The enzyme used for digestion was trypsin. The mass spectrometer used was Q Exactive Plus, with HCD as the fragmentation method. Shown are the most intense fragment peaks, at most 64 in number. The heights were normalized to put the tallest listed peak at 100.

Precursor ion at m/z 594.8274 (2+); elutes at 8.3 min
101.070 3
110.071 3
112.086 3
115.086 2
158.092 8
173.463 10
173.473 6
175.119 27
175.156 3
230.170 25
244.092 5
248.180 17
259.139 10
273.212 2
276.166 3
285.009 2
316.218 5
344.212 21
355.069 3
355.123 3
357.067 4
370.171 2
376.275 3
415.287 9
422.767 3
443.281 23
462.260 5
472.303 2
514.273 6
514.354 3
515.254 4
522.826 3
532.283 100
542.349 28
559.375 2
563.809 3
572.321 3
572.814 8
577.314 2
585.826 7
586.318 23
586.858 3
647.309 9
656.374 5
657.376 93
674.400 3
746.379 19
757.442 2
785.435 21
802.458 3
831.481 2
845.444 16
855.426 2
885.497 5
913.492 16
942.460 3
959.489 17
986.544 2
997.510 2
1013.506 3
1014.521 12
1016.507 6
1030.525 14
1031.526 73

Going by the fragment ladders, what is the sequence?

A neutral mass of 1187.640 Da follows from the precursor at m/z 594.8274 with charge 2+.

The y series goes from the C-terminus, and its starting value is water plus a proton (19.018):
y1 175.119: +156.101 = R
y2 276.166: +101.047 = T
y4 532.283: +256.117 = tentatively Q + Q
y5 647.309: +115.026 = D
y6 746.379: +99.070 = V
y7 845.444: +99.065 = V
Going from the last y ion to the whole peptide (MH+): 343.20 = N with the terminal +229.16

Start at 1.007 (a proton) and follow the b series from the N-terminus:
b1 344.212: +343.205 = N with the terminal +229.16
b2 443.281: +99.069 = V
b3 542.349: +99.068 = V
b4 657.376: +115.027 = D
b5 785.435: +128.059 = Q
b6 913.492: +128.057 = Q
From the last b ion to the whole peptide (MH+ - H2O): 257.14 = perhaps R + T (order unknown)

The peptide (+229.16)-NVVDQQTR is the match, with a theoretical mass of 1187.646 Da.

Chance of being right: 0.99
Peaks accounted for: 532.283 -> y4, 657.376 -> b4, 542.349 -> b3, 175.119 -> y1, 230.170 -> intact tag, 443.281 -> b2, 586.318 -> p-NH3^2, 785.435 -> b5, 344.212 -> b1, 746.379 -> y6, 913.492 -> b6, 845.444 -> y7, 259.139 -> y2-NH3, 415.287 -> a2, 647.309 -> y5, 158.092 -> y1-NH3, 585.826 -> p-H2O^2, 514.273 -> y4-H2O, 244.092 -> internal DQ, 316.218 -> a1, 885.497 -> a6, 515.254 -> y4-NH3, 276.166 -> y2, 101.070 -> imm Q, 112.086 -> imm R-NH3, 514.354 -> a3, 757.442 -> a5, 997.510 -> b7-NH3